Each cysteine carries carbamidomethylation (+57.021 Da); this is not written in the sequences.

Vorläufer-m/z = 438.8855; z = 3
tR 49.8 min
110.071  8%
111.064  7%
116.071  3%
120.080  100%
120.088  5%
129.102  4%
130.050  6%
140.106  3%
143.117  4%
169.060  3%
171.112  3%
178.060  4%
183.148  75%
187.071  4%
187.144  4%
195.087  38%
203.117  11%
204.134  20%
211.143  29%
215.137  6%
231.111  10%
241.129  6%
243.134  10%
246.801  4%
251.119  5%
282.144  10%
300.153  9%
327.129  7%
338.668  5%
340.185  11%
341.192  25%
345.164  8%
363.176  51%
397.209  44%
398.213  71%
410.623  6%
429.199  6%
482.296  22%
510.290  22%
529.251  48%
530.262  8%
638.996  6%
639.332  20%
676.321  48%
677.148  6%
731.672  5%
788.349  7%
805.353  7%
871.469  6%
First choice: PIEGLEFMGHGK [firm, 99%]
Modified residues: none; Formula: C59H91N15O17S; Precursor error: -6.9 ppm; Matched intensity: 78%; Cleavages seen: 9 of 11; Protein: TP53-regulated inhibitor of apoptosis 1 (TRIAP1, O43715); Species: Homo sapiens; Residues the ladder does not order: P1-I2, G11-K12
Interpreted peaks: 204.134 = y2, 341.192 = y3, 398.213 = y4, 529.251 = y5, 676.321 = y6, 338.668 = y6 2+, 211.143 = b2, 340.185 = b3, 397.209 = b4, 510.290 = b5, 639.332 = b6, 129.102 = y1-H2O, 183.148 = a2, 482.296 = a5, 143.117 = internal GL-CO, 169.060 = internal EG-H2O, 171.112 = internal GL, 187.071 = internal EG, 195.087 = internal GH, 215.137 = internal IE-CO, 243.134 = internal IE, 282.144 = internal IEG-H2O, 300.153 = internal IEG, 429.199 = internal EGLE, 110.071 = immonium H, 120.080 = immonium F

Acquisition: Species sampled: Homo sapiens. Ion dissociation was performed by HCD.